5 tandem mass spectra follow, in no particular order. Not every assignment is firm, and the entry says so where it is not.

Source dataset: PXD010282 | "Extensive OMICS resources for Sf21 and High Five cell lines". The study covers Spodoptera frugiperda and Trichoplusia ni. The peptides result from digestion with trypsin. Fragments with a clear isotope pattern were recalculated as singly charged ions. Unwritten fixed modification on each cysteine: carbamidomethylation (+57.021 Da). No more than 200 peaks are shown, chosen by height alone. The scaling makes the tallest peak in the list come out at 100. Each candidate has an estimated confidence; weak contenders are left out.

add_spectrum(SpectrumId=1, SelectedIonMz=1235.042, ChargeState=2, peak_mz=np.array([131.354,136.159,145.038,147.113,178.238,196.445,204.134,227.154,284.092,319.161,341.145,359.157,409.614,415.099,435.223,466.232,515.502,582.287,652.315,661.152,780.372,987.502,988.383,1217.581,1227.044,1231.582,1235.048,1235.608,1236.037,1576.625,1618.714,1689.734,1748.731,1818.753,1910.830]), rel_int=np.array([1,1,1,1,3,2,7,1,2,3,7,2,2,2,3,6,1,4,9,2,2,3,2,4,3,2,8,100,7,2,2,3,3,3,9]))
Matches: {"GEATVTYEDSNAASSAIQWFDGK and a sodium ion in place of a proton (+21.982 Da), position not fixed by the fragments": "good, 90%"}
Ion assignments: 147.113 is y1+; 204.134 is y2+; 319.161 is y3+; 341.145 is b4-H2O+; 359.157 is b4+; 466.232 is y4+; 652.315 is y5+; 780.372 is y6+; 988.383 is b9+; 1235.048 is prec++; 1576.625 is b16+; 1618.714 is y15+; 1689.734 is b17+; 1910.830 is y17+

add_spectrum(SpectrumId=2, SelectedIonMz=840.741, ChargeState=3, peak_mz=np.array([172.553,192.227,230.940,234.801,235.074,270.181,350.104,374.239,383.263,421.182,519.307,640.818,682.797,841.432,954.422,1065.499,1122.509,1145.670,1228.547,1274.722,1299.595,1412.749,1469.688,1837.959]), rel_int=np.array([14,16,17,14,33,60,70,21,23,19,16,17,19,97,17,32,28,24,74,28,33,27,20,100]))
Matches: {"M(ox)SDIDTWEIHEAFAGQILANLK selected as M+2": "speculative, 30%", "M(ox)SDIDTWEIHEAFAGQ(deam)ILANLK selected as M+1": "speculative, 25%", "M(ox)SDIDTWEIHEAFAGQILAN(deam)LK selected as M+1": "speculative, 5%", "anything else": "tentative, 40%"}
Either deamidation, or the instrument picked a heavier isotope.
Ion assignments (first sequence): 235.074 is b2+; 350.104 is b3+; 374.239 is y3+; 1145.670 is y11+; 1274.722 is y12+

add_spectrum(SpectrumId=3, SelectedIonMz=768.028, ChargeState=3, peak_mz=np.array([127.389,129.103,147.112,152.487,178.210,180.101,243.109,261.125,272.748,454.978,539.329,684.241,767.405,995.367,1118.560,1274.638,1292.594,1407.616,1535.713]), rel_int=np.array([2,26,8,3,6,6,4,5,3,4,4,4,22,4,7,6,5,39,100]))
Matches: {"LSSADGSFKDENSTSENREVK selected as M+2": "tentative, 60%", "anything else": "tentative, 40%"}
Ion assignments: 129.103 is y1-H2O+; 147.112 is y1+; 1292.594 is y11+; 1407.616 is y12+; 1535.713 is y13+

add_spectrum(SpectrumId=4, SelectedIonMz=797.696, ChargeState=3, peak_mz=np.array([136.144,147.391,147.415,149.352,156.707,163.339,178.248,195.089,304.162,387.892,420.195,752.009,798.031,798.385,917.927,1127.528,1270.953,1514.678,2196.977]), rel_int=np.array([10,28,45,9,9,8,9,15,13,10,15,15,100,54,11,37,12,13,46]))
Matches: {"HGPQHSMRPENDTVSLN(deam)GEER": "tentative, 60%", "HGPQHSMRPEN(deam)DTVSLNGEER": "speculative, 20%", "anything else": "speculative, 20%"}
Too few site-determining ions to place the modification firmly.
Ion assignments (first sequence): 195.089 is b2+; 304.162 is y2+; 420.195 is b4+; 752.009 is y20+++; 917.927 is y16++; 1127.528 is y20++; 2196.977 is y19+

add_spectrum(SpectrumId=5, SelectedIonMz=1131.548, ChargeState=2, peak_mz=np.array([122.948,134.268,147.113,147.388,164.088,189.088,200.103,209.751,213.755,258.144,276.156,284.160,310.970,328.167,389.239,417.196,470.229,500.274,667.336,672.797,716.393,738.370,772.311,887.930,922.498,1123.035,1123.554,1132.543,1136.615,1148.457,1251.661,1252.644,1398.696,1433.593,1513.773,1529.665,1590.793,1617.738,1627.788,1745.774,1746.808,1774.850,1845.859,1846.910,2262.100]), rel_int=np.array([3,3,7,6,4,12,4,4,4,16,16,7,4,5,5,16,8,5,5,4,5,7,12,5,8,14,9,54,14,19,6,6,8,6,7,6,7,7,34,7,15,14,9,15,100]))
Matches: {"TSIDAFDNFDTIALAQQLEK plus a sodium ion in place of a proton (+21.982 Da), site not determined": "good, 90%"}
Ion assignments: 147.113 is y1+; 189.088 is b2+; 200.103 is AQ internal; 258.144 is y2-H2O+; 276.156 is y2+; 284.160 is b3-H2O+; 389.239 is y3+; 417.196 is b4+; 470.229 is b5-H2O+; 500.274 is y4-NH3+; 716.393 is y6+; 772.311 is b7+; 887.930 is y15++; 1123.035 is prec-NH3++; 1148.457 is b10+; 1529.665 is b14-NH3+; 1617.738 is b15+; 1627.788 is y14+; 1745.774 is b16+; 1774.850 is y15+; 2262.100 is prec+